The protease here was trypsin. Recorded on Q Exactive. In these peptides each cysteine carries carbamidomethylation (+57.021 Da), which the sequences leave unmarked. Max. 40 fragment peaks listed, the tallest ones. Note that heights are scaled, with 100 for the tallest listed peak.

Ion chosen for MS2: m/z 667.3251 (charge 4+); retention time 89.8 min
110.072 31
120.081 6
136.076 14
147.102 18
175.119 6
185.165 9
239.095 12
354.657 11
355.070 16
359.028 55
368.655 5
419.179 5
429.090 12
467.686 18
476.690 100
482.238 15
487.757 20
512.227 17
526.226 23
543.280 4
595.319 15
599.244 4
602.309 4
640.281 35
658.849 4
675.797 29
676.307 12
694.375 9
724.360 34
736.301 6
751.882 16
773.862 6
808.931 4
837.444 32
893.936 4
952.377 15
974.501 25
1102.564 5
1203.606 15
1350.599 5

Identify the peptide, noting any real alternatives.
[Gln->pyro-Glu]-QESDRHTDVLDAITQHLEIGSYR
Estimated confidence: 99%
Not ruled out: n/a

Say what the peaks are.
{"imm. H": 110.072, "imm. Y": 136.076, "y1": 175.119, "b6^2": 368.655, "b7^2": 419.179, "b8-H2O^2": 467.686, "b8^2": 476.690, "y4": 482.238, "y8^2": 487.757, "b9^2": 526.226, "y9-NH3^2": 543.280, "y5": 595.319, "b5": 599.244, "y10^2": 602.309, "b11^2": 640.281, "y11^2": 658.849, "b12^2": 675.797, "y12^2": 694.375, "y6": 724.360, "b6": 736.301, "y13^2": 751.882, "b14-H2O^2": 773.862, "y7": 837.444, "b8": 952.377, "y8": 974.501, "y9": 1102.564, "y10": 1203.606, "b12": 1350.599}

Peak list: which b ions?
b5, b6, b7, b8, b9, b11 and b12.

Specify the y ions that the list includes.
y1, y4, y5, y6, y7, y8, y9, y10, y11, y12 and y13.

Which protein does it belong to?
Phosphoenolpyruvate carboxylase (A0A3Q7J5K6), residues 452 to 474 (not unique: other genes encoding it, 3).